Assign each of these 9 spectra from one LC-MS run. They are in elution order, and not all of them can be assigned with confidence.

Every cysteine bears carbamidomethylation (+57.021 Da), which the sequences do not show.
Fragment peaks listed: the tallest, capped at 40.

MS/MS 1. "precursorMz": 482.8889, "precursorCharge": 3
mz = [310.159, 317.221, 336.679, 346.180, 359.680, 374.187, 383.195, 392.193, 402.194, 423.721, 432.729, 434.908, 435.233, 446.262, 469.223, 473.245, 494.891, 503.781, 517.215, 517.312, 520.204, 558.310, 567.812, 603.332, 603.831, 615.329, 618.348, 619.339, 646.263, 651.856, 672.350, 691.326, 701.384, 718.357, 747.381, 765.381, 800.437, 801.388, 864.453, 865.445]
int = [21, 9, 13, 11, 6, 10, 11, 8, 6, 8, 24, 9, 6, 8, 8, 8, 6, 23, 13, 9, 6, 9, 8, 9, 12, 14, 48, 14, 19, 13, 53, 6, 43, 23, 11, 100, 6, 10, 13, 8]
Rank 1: SKGEDEEGGK[+226.0776]GK
How sure: 80%
Competing matches: SKGEDEEGGKGK[+226.0776] - 10%
The site of the modification is ambiguous.
Annotation (best match): y5²⁺ (336.679), y6-H2O²⁺ (392.193), b4 (402.194), int(GGK[+226.0776]) (469.223), b5 (517.215), y3 (558.310), y4 (615.329), b6 (646.263), y5 (672.350), y6 (801.388)

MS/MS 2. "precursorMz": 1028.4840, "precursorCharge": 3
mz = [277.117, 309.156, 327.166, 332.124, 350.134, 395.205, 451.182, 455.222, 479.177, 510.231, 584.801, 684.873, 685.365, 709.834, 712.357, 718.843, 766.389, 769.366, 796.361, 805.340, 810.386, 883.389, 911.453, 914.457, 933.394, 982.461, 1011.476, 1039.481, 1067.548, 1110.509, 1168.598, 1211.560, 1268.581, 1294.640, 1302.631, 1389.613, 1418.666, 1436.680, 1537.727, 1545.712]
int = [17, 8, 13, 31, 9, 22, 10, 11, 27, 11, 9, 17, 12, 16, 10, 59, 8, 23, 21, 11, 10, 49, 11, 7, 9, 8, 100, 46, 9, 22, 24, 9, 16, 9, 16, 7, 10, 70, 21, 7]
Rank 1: DSFEPGTAQGTVAQGVTPAGTAGVSGTQN[+0.9840]GYR picked at isotope +1
How sure: 85%
Residues whose order the peaks leave open: D1-F3, P5-A8, G10-A13, G15-V16, P18-A19, G26-Q28, G30-R32
Annotation: int(FE) (277.117), int(PGTA) (327.166), b3-H2O (332.124), b3 (350.134), y3 (395.205), a4 (451.182), int(PGTAQ) (455.222), b4 (479.177), y4 (510.231), y15-H2O²⁺ (709.834), y15²⁺ (718.843), y16²⁺ (769.366), y7 (796.361), b8 (805.340), y17-NH3²⁺ (810.386), y8 (883.389), y19²⁺ (911.453), b9 (933.394), y9 (982.461), y10 (1039.481), y11 (1110.509), y12 (1211.560), y13 (1268.581), y28²⁺ (1302.631), b14 (1389.613), y15-H2O (1418.666), y15 (1436.680), y16 (1537.727), b16 (1545.712)

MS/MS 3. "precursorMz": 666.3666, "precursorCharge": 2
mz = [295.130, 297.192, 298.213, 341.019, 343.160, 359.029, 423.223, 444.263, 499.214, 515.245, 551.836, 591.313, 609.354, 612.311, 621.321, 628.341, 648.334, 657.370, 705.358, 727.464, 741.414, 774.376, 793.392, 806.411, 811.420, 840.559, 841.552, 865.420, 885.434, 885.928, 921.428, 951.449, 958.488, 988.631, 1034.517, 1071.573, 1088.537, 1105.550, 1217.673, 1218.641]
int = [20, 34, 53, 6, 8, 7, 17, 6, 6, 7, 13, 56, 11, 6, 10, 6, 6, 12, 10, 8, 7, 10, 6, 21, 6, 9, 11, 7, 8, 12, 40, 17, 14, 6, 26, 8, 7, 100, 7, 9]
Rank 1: IIAIDTNPAKFE
How sure: 99%
Precursor error: +4.0 ppm; Cleavage: one end was not made by the enzyme; Residues whose order the peaks leave open: P8-A9, F11-E12
Annotation: y2 (295.130), int(PAK) (297.192), b3 (298.213), y3 (423.223), int(PAKF) (444.263), y5 (591.313), b6-H2O (609.354), prec-H2O²⁺ (657.370), y6 (705.358), b7 (741.414), y7 (806.411), y8 (921.428), y9 (1034.517), y10-NH3 (1088.537), y10 (1105.550), y11 (1218.641)

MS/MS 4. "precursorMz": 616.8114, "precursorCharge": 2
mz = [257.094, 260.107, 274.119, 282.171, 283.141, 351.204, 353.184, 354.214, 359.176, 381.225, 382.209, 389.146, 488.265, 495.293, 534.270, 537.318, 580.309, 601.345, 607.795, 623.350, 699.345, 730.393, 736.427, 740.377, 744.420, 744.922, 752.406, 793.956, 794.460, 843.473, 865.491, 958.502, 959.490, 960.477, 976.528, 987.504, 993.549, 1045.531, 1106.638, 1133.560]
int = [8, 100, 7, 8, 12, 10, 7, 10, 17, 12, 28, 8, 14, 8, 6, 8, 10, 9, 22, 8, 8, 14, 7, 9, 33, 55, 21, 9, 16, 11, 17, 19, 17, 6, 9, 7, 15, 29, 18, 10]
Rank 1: WSDIELHFGK picked at isotope +1
How sure: 99%
Residues whose order the peaks leave open: F8-K10
Annotation: b2 (274.119), y3 (351.204), b3 (389.146), y4 (488.265), y5 (601.345), prec-NH3²⁺ (607.795), y6 (730.393), y7 (843.473), y8 (958.502), y9 (1045.531)

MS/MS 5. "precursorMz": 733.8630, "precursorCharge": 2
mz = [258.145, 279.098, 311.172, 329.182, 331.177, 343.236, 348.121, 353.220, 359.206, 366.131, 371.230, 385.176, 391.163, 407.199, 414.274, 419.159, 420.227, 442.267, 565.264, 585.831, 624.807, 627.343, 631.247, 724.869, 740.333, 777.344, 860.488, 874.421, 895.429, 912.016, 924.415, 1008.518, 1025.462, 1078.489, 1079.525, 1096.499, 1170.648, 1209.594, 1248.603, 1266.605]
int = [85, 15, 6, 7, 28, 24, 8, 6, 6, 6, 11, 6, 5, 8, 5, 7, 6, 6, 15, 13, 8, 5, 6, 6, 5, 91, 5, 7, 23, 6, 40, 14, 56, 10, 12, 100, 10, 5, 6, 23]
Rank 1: SLGIATFPDSAMEK
How sure: 99%
Precursor error: -0.6 ppm; Cleavage: one end was not made by the enzyme; Residues whose order the peaks leave open: S1-L2, P8-D9, S10-A11, M12-K14
Annotation: b3 (258.145), a4 (343.236), b4-H2O (353.220), b4 (371.230), y3 (407.199), a5 (414.274), int(SAME) (419.159), b5 (442.267), y5 (565.264), y12-H2O²⁺ (624.807), y7 (777.344), y8 (924.415), y9 (1025.462), y10-H2O (1078.489), y10 (1096.499), y11 (1209.594), y12-H2O (1248.603), y12 (1266.605)

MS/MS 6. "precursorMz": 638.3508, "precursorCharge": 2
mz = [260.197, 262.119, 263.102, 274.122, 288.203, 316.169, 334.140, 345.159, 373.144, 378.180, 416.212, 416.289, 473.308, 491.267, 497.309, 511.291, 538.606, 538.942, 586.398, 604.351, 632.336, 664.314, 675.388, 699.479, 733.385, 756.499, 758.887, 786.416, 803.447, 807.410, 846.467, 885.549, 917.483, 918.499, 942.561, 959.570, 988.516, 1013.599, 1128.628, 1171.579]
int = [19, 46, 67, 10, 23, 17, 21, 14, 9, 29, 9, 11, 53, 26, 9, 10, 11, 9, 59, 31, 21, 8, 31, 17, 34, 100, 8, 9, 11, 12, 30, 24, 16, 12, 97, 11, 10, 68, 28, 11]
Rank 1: FN[+0.9840]AGEGIIGGVLK
How sure: 99%
Precursor error: -0.0 ppm; Residues whose order the peaks leave open: G10-V11, L12-K13
Annotation: y2 (260.197), b2 (263.102), b3 (334.140), y4 (416.289), y5 (473.308), y6 (586.398), y7 (699.479), y8 (756.499), y9 (885.549), y10 (942.561), y11 (1013.599), y12 (1128.628)

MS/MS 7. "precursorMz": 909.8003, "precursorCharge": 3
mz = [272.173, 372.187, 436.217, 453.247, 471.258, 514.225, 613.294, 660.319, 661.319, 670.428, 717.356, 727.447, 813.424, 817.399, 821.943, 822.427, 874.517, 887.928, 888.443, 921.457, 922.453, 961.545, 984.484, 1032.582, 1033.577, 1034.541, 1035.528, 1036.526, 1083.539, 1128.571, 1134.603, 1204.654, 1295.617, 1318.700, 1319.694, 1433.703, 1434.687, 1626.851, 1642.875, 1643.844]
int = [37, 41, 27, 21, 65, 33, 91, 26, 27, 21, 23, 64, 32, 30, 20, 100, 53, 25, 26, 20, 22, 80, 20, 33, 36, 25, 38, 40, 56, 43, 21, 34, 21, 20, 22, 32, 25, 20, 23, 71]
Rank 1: ATAQVPSSAGNVPINNGN[+0.9840]ASFGPITLAR picked at isotope +2
How sure: 45%
Competing matches: ATAQVPSSAGNVPINN[+0.9840]GNASFGPITLAR picked at isotope +2 - 35%; ATAQVPSSAGNVPIN[+0.9840]NGNASFGPITLAR picked at isotope +2 - 10%
Annotation (best match): b4 (372.187), b5-H2O (453.247), b5 (471.258), int(PSSAGN) (514.225), y6 (670.428), y7 (727.447), b9 (813.424), y16²⁺ (821.943), y8 (874.517), y9 (961.545), b11 (984.484), y10 (1032.582), y10 iso1 (1033.577), b12 (1083.539), y12 (1204.654), y13 (1318.700), y13 iso1 (1319.694), y16 (1642.875)

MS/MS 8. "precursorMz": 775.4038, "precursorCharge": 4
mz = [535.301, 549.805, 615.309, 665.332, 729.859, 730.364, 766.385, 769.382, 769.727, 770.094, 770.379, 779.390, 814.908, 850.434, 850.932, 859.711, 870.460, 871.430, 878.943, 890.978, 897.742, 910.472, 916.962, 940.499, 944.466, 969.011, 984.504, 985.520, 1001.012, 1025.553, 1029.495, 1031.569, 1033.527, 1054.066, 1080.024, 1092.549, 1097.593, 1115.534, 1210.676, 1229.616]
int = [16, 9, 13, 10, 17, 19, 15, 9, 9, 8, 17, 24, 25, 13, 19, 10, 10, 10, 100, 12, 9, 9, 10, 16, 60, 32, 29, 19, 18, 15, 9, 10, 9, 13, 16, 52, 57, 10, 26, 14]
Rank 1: KLAIQGGSN[+0.9840]GGLLMGAAVTQHPEMYGAVVAR picked at isotope +1
How sure: 85%
Residues whose order the peaks leave open: K1-N9, T19-Q20, P22-R31
Annotation: y11²⁺ (615.309), y13²⁺ (729.859), y13²⁺ iso1 (730.364), y14-H2O²⁺ (770.379), y14²⁺ (779.390), y15²⁺ (814.908), y16²⁺ (850.434), y16²⁺ iso1 (850.932), b9 (870.460), y17²⁺ (878.943), b10-NH3 (910.472), y18²⁺ (944.466), b11 (984.504), y19²⁺ (1001.012), y10 (1092.549), b12 (1097.593), b13 (1210.676), y11 (1229.616)

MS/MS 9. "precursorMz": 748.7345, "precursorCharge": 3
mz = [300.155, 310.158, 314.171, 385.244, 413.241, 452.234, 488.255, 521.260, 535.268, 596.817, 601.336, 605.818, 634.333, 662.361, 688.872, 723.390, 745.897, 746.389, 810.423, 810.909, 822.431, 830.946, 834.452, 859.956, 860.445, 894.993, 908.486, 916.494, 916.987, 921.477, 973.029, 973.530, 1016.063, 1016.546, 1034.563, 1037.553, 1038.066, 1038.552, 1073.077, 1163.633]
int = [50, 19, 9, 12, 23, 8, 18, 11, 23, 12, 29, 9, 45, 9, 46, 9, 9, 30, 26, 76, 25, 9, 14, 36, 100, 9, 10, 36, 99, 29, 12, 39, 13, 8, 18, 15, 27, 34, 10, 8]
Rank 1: LM[+15.9949]QVLPK[+226.0776]SALSTVVGMATR
How sure: 35%
Annotation: y9-H2O²⁺ (452.234), b4 (488.255), y5 (535.268), y12²⁺ (596.817), b5 (601.336), b9²⁺ (605.818), y6 (634.333), b10²⁺ (662.361), y14²⁺ (822.431), y8 (834.452), y9 (921.477), y10-H2O (1016.546), y10 (1034.563)

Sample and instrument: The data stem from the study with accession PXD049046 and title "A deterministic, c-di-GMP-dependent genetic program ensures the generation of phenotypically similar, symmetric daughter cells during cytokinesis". Organism(s): Myxococcus xanthus. Recorded for this sample: material: cells; treatment: biotin 100 µM and cephalexin 35 µg/ml; time: 4 h; medium: 1% CTT liquid medium; extract: streptavidin enrichment of biotinylated proteins, on-bead tryptic digest. Digestion: trypsin. The mass spectrometer used was Orbitrap Exploris 480, with HCD as the fragmentation method.